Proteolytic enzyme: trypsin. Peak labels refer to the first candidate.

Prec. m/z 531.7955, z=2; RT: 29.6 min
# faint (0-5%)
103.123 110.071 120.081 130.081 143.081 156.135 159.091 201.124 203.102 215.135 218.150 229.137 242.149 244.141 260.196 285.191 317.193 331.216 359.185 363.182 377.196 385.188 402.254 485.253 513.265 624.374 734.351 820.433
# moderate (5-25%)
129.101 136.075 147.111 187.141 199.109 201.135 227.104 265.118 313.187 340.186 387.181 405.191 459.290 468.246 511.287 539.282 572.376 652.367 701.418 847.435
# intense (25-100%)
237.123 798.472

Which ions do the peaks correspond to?
129.101 [y_1-H2O]; 136.075 [immonium Y]; 143.081 [int. AA]; 147.111 [y_1]; 199.109 [int. PE-CO]; 227.104 [int. PE]; 237.123 [a_2]; 242.149 [int. LGA]; 260.196 [y_2]; 265.118 [b_2]; 313.187 [int. LGAA]; 340.186 [int. PEL]; 459.290 [y_5]; 468.246 [int. PELGA]; 539.282 [int. PELGAA]; 572.376 [y_6]; 701.418 [y_7]; 798.472 [y_8]

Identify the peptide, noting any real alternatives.
TYPELGAALK, confident, 99%

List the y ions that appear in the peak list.
y1, y2, y5, y6, y7 and y8.

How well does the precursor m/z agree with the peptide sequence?
The theoretical value, m/z 531.7951, yields a relative error of +0.7 ppm.